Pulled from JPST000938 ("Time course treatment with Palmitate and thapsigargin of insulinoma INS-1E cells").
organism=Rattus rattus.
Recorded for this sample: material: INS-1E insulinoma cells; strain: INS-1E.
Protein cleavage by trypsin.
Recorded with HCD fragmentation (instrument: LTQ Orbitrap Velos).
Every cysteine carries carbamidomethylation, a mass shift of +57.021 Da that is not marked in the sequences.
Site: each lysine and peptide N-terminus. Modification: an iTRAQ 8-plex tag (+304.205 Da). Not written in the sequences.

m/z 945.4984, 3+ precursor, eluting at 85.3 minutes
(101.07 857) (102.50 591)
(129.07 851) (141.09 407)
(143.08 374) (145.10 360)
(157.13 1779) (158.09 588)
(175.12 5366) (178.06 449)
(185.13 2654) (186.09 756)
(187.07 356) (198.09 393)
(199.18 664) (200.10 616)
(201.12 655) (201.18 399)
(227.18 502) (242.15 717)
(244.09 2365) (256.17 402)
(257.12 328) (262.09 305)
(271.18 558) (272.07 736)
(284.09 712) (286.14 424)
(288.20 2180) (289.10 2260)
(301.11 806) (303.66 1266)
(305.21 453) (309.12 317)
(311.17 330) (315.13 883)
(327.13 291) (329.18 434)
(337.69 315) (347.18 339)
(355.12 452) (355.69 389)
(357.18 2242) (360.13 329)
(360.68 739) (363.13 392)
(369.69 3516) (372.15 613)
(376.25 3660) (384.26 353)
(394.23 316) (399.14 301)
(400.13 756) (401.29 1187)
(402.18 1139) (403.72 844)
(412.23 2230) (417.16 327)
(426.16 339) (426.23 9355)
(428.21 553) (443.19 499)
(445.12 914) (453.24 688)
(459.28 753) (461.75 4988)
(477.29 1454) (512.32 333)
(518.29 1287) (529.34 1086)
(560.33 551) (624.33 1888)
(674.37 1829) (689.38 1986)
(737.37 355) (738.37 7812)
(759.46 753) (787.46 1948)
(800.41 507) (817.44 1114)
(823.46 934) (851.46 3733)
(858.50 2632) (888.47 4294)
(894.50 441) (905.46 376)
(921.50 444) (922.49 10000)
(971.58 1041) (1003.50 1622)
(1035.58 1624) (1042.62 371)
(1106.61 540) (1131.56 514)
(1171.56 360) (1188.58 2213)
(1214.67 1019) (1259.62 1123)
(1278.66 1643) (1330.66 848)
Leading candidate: ATM[Oxidation]NLALAGDILAAGQDAQCQLLR
Estimated probability: 99%
Formula: C112[13C]7H204N35[15N]O39S2
Calculated monoisotopic mass: 2833.4733 Da
Mass error: +0.0 ppm
Matched intensity: 72%
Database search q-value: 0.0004
Peaks accounted for: 101.07 -> immonium Q, 129.07 -> int(AG), 143.08 -> int(AA), 157.13 -> int(LA-CO), 158.09 -> y1-NH3, 175.12 -> y1, 185.13 -> int(LA), 186.09 -> int(GQ), 187.07 -> int(DA), 199.18 -> int(IL-CO), 200.10 -> int(AQ), 227.18 -> int(IL), 242.15 -> int(QL), 244.09 -> int(QD), 256.17 -> int(ALA), 257.12 -> int(AGQ), 262.09 -> int(M[Oxidation]N), 271.18 -> y2-NH3, 286.14 -> int(GDI), 288.20 -> y2, 289.10 -> int(QC), 301.11 -> int(GQD), 305.21 -> intact tag, 315.13 -> int(QDA), 357.18 -> int(LAGD), 360.13 -> int(AQC), 363.13 -> int(TM[Oxidation]N), 372.15 -> int(AGQD), 376.25 -> b1, 384.26 -> y3-NH3, 401.29 -> y3, 402.18 -> int(CQL), 417.16 -> int(QCQ), 443.19 -> int(QDAQ), 459.28 -> b2-H2O, 477.29 -> b2, 512.32 -> y4-NH3, 529.34 -> y4, 560.33 -> b3-CH4SO, 624.33 -> b3, 674.37 -> b4-CH4SO, 689.38 -> y5, 738.37 -> b4, 787.46 -> b5-CH4SO, 800.41 -> y6-NH3, 817.44 -> y6, 823.46 -> a5, 851.46 -> b5, 858.50 -> b6-CH4SO, 888.47 -> y7, 894.50 -> a6, 905.46 -> b6-NH3, 922.49 -> b6, 971.58 -> b7-CH4SO, 1003.50 -> y8, 1035.58 -> b7, 1042.62 -> b8-CH4SO, 1106.61 -> b8, 1131.56 -> y9, 1171.56 -> y10-NH3, 1188.58 -> y10, 1214.67 -> b10-CH4SO, 1259.62 -> y11, 1278.66 -> b10, 1330.66 -> y12